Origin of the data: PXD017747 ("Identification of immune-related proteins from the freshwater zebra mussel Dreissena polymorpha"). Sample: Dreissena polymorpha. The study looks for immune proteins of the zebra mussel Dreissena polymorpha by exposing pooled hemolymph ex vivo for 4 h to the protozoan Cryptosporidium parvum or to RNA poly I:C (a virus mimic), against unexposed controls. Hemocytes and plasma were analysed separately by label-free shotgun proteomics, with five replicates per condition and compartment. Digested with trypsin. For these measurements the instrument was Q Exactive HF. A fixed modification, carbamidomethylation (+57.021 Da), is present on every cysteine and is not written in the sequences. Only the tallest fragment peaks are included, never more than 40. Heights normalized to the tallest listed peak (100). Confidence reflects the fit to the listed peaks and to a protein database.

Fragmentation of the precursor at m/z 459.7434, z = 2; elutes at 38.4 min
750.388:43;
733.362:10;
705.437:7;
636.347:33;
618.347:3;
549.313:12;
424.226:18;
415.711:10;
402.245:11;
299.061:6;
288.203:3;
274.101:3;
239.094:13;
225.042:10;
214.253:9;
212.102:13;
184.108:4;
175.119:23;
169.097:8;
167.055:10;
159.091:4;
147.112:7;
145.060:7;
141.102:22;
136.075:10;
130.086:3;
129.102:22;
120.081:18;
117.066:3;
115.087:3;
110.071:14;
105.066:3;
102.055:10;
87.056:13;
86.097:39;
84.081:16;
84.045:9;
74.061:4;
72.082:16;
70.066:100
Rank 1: APNSFNLR
Posterior probability: 99%
Modified residues: none
Formula: C40H63N13O12
Monoisotopic mass: 917.4719 Da
Precursor mass error: +0.4 ppm
Share of listed intensity explained: 67%
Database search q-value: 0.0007
Neutral mass: 917.472 Da
Order not fixed by the main ion series: none
Peak identities:
70.066	imm P
86.097	imm L/I
87.056	imm N
120.081	imm F
141.102	a_2
169.097	b_2
175.119	y_1
184.108	internal PN-CO
212.102	internal PN
288.203	y_2
402.245	y_3
415.711	y_7-NH3++
424.226	y_7++
549.313	y_4
636.347	y_5
733.362	y_6-NH3
750.388	y_6